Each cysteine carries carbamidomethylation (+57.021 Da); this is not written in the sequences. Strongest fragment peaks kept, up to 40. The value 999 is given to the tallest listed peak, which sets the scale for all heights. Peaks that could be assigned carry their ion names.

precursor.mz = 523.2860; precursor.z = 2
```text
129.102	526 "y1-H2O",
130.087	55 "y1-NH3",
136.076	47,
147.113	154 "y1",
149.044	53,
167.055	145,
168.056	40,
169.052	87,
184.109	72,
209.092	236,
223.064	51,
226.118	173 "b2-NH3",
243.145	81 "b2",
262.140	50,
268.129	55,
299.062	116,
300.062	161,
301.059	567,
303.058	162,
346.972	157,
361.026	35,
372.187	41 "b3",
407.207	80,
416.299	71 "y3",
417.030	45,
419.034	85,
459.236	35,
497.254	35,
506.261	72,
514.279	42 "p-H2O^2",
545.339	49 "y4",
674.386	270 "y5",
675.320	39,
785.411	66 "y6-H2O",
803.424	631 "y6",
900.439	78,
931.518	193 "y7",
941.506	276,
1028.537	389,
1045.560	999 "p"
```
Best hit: NKEEELRK (high)
Modified residues: none
Calculated monoisotopic mass: 1044.5564 Da
Cleavages seen: 6 of 7
Neutral mass: 1044.557 Da

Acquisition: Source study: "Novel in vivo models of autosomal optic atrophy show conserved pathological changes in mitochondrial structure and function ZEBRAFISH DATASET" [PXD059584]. Species sampled: Danio rerio. The digest was prepared with trypsin. The mass spectrometer used for acquisition was Q Exactive. Peaks come from MaxQuant's processed lists, in which most multiply charged fragments are given as 1+.